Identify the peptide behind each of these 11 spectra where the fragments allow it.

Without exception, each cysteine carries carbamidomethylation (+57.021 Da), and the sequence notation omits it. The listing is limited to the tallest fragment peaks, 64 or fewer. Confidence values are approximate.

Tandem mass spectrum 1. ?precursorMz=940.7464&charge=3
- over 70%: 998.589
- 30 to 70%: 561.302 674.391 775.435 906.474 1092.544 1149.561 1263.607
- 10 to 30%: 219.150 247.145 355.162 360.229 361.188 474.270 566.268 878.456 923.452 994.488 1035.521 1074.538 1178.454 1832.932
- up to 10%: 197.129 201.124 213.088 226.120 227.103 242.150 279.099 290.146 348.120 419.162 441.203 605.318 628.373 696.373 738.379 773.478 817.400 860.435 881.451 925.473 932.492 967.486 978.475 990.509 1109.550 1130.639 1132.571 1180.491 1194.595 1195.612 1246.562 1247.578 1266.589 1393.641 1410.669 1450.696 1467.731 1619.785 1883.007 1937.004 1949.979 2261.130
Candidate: FVLMNTEDQDCGFNGGEMTLSLADR
Confidence in the match: confident
Annotated peaks:
mz,ion
201.124,internal LS
219.150,a2+
247.145,b2+
290.146,y2+
360.229,b3+
361.188,y3+
419.162,internal GEMT
474.270,y4+
561.302,y5+
605.318,b5+
674.391,y6+
775.435,y7+
817.400,b7-H2O+
906.474,y8+
1035.521,y9+
1074.538,y10-H2O+
1092.544,y10+
1149.561,y11+
1246.562,y12-NH3+
1263.607,y12+
1393.641,y13-NH3+
1410.669,y13+

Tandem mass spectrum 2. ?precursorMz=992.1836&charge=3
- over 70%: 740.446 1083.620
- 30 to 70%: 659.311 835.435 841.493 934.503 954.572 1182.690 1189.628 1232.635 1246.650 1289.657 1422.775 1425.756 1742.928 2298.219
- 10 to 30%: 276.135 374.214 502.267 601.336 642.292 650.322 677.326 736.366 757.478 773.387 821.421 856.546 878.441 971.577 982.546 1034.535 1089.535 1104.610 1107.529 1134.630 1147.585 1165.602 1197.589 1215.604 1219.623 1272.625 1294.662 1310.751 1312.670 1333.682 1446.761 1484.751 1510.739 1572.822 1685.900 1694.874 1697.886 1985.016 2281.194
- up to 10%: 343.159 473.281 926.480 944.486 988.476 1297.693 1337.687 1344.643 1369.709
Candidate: FQNTSVPGIYAVGDNTGAVELTPVAVAAGR
Confidence in the match: probable
Annotated peaks:
mz,ion
276.135,b2+
374.214,y4+
473.281,y5+
502.267,internal PGIYA
601.336,internal PGIYAV
659.311,b6-H2O+
677.326,b6+
740.446,y8+
841.493,y9+
926.480,b9-H2O+
934.503,y20++
944.486,b9+
954.572,y10+
1083.620,y11+
1089.535,b10-H2O+
1182.690,y12+
1310.751,y14+
1697.886,y18+
2281.194,y24-NH3+
2298.219,y24+

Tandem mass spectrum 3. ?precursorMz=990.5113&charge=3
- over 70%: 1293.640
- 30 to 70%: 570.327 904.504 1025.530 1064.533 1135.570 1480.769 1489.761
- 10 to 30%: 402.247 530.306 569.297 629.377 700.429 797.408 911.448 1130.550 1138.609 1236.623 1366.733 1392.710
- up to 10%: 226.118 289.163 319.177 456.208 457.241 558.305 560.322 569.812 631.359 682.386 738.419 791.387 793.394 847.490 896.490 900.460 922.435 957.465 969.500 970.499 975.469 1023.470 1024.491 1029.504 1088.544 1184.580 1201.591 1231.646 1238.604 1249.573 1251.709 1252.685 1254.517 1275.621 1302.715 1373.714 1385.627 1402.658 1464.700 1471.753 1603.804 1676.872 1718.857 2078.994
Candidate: KQAEIPASAELIDNPVGTACGFAVQLNR
Confidence in the match: confident
Annotated peaks:
mz,ion
289.163,y2+
402.247,y3+
456.208,internal PASAE
457.241,b4+
530.306,y4+
569.297,internal PASAEL
569.812,b11++
570.327,b5+
629.377,y5+
738.419,b7+
793.394,y15-H2O++
847.490,y7+
896.490,b9+
904.504,y8+
1025.530,b10+
1064.533,y9+
1135.570,y10+
1138.609,b11+
1236.623,y11+
1251.709,b12+
1275.621,y12-H2O+
1293.640,y12+
1366.733,b13+
1392.710,y13+
1471.753,y14-H2O+
1480.769,b14+
1489.761,y14+
1603.804,y15+
1676.872,b16+

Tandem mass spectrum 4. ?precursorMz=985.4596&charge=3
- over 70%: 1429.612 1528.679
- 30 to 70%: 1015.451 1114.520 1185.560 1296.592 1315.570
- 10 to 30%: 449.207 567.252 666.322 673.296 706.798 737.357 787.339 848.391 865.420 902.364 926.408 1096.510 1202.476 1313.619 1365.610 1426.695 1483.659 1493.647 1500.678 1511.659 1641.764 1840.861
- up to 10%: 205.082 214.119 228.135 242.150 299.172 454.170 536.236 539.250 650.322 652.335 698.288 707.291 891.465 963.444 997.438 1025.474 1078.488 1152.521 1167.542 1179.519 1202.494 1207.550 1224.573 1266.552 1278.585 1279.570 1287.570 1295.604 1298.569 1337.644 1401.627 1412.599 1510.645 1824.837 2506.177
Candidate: YSTDNNNHQGALNVIQAVLDNHSPFDA
Confidence in the match: confident
Annotated peaks:
mz,ion
205.082,y2+
214.119,internal NV
228.135,internal LN
242.150,internal IQ
299.172,internal ALN
449.207,y4+
454.170,internal DNHS
536.236,y5+
673.296,y6+
706.798,b13-NH3++
787.339,y7+
902.364,y8+
997.438,y9-H2O+
1015.451,y9+
1096.510,y10-H2O+
1114.520,y10+
1167.542,y11-H2O+
1185.560,y11+
1202.476,b11+
1287.570,a12+
1295.604,y12-H2O+
1296.592,y12-NH3+
1313.619,y12+
1315.570,b12+
1401.627,a13+
1426.695,y13+
1429.612,b13+
1500.678,a14+
1511.659,b14-NH3+
1528.679,b14+
1641.764,b15+
1840.861,b17+
2506.177,b23+

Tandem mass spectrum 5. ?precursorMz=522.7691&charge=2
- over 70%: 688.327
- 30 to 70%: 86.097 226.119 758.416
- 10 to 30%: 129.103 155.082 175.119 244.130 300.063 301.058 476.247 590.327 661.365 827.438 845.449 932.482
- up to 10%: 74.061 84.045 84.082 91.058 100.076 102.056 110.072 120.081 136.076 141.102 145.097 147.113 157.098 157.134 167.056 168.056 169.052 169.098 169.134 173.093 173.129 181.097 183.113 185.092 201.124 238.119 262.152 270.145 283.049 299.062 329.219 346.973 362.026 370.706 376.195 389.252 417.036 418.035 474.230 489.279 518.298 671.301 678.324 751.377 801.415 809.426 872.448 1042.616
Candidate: ATAIPDATER
Confidence in the match: confident
Annotated peaks:
mz,ion
74.061,immonium T
84.045,immonium E-H2O
86.097,immonium L/I
102.056,immonium E
145.097,a2+
155.082,b2-H2O+
173.093,b2+
175.119,y1+
226.119,b3-H2O+
244.130,b3+
476.247,y4+
671.301,y6-NH3+
688.327,y6+
801.415,y7+
872.448,y8+

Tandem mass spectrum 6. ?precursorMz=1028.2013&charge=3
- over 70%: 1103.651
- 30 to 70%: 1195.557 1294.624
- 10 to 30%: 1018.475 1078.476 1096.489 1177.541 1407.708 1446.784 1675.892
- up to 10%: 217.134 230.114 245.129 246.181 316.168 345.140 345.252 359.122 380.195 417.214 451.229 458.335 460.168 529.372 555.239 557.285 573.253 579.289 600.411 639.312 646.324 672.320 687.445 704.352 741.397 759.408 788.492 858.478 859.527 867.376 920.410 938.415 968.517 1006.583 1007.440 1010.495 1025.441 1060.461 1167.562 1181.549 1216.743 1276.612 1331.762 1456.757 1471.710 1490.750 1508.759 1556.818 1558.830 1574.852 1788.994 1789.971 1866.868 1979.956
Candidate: EHLAQCQASAVVLTQDDLPFATSAALVVK
Confidence in the match: confident
Annotated peaks:
mz,ion
217.134,internal PF-CO
230.114,internal TQ
245.129,internal PF
246.181,y2+
316.168,internal PFA
345.140,internal TQD
345.252,y3+
359.122,internal QDD
380.195,b3+
417.214,internal PFAT
451.229,b4+
458.335,y4+
460.168,internal TQDD
529.372,y5+
579.289,b5+
600.411,y6+
639.312,b12-NH3++
687.445,y7+
704.352,b13++
788.492,y8+
859.527,y9+
867.376,b7+
920.410,b8-H2O+
938.415,b8+
1006.583,y10+
1007.440,b9-H2O+
1025.441,b9+
1078.476,b10-H2O+
1096.489,b10+
1103.651,y11+
1167.562,a11+
1177.541,b11-H2O+
1195.557,b11+
1216.743,y12+
1276.612,b12-H2O+
1294.624,b12+
1331.762,y13+
1407.708,b13+
1446.784,y14+
1490.750,b14-H2O+
1508.759,b14+
1556.818,y15-H2O+
1574.852,y15+
1675.892,y16+
1788.994,y17+
1866.868,b17+
1979.956,b18+

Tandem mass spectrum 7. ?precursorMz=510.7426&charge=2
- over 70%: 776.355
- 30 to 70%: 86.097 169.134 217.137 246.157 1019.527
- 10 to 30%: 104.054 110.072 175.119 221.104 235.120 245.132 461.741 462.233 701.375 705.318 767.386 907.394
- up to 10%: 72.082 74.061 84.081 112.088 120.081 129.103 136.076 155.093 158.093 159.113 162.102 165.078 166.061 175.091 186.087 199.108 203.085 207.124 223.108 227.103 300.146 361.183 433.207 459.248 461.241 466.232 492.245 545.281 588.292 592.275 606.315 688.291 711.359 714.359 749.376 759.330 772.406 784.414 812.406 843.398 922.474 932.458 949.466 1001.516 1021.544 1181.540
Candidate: LMANETDAR
Confidence in the match: confident
Annotated peaks:
mz,ion
74.061,immonium T
86.097,immonium L/I
104.054,immonium M
112.088,immonium R-NH3
158.093,y1-NH3+
175.091,internal MA-CO
175.119,y1+
186.087,internal AN
203.085,internal MA
217.137,a2+
223.108,y4-NH3++
245.132,b2+
246.157,y2+
361.183,y3+
462.233,y4+
688.291,y6-NH3+
705.318,y6+
759.330,y7-NH3+
776.355,y7+
907.394,y8+

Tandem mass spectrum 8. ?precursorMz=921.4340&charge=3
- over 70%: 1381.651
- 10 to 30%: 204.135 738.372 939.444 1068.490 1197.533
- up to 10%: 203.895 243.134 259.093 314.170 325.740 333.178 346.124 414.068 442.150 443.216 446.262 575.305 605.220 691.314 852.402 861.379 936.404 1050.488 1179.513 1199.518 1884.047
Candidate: M[Oxidation]LNRYGSPGELFYIDEDGQLICR
Confidence in the match: possible
Annotated peaks:
mz,ion
691.314,y11++
1381.651,b12+

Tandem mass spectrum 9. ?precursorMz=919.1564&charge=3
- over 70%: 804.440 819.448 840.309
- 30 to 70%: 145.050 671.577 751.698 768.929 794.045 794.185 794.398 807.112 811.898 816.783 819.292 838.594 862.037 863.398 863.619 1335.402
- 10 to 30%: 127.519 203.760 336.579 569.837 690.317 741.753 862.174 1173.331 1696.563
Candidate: [Gln->pyro-Glu]-QRM[Oxidation]LEIVRQLSGVQDIAYDPVVAR
Confidence in the match: possible
Annotated peaks:
mz,ion
819.448,y7+

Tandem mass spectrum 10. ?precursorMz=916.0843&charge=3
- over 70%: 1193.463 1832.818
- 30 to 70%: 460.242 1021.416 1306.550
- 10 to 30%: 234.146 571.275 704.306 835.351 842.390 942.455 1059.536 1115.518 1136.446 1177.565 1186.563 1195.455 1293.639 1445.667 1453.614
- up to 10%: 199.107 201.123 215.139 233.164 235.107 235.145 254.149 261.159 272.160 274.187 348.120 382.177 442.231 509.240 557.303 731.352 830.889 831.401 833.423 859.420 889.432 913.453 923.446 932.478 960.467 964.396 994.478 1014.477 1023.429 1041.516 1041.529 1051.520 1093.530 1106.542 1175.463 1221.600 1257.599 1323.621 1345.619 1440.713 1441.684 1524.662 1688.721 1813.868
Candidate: GLKDTSEQTVYAFLGDGEMDEPESK
Confidence in the match: confident
Annotated peaks:
mz,ion
199.107,b4-NH3++
201.123,internal TV
233.164,internal FL-CO
234.146,y2+
235.107,internal YA
261.159,internal FL
382.177,internal YAF
442.231,y4-H2O+
460.242,y4+
571.275,y5-H2O+
704.306,y6+
731.352,b7+
835.351,y7+
842.390,b8-NH3+
859.420,b8+
932.478,a9+
942.455,b9-H2O+
960.467,b9+
964.396,y8+
1021.416,y9+
1041.516,b10-H2O+
1059.536,b10+
1136.446,y10+
1175.463,y11-H2O+
1193.463,y11+
1293.639,b12+
1306.550,y12+
1440.713,b13+
1453.614,y13+
1524.662,y14+

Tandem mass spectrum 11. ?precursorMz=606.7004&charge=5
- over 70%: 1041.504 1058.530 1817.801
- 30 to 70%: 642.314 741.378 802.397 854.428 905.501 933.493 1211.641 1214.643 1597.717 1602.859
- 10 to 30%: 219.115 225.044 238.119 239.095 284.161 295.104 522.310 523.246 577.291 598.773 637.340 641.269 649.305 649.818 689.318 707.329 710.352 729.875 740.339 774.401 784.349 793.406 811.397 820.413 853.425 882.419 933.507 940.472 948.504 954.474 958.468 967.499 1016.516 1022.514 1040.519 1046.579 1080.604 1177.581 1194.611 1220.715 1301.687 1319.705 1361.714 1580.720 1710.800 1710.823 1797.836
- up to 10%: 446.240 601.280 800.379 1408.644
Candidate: DRNHPSIIIWSLGNESGHGANHDALYR
Confidence in the match: probable
Annotated peaks:
mz,ion
522.310,y4+
523.246,b4+
577.291,y10++
637.340,y5+
649.305,y12++
689.318,b6-H2O+
707.329,b6+
774.401,y6+
793.406,b14-H2O++
802.397,b7-H2O+
820.413,b7+
905.501,a8+
933.493,b8+
1016.516,y9+
1046.579,b9+
1214.643,b10-H2O+
1301.687,b11-H2O+
1319.705,b11+
1408.644,y13-H2O+
1580.720,y15-NH3+
1597.717,y15+
1710.800,y16+
1797.836,y17+

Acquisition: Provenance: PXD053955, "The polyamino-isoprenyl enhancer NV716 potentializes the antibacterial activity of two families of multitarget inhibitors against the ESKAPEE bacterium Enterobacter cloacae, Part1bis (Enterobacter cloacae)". The sample derives from Enterobacter cloacae. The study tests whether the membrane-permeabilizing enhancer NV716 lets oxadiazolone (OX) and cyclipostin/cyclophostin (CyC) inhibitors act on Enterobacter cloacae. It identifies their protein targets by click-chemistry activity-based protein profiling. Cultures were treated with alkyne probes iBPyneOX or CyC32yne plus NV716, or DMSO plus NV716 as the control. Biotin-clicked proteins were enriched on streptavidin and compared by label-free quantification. Digest: trypsin. The instrument was Q Exactive Plus. These are deconvoluted peaks, so an ion of higher charge, the precursor included, can appear at its 1+ m/z.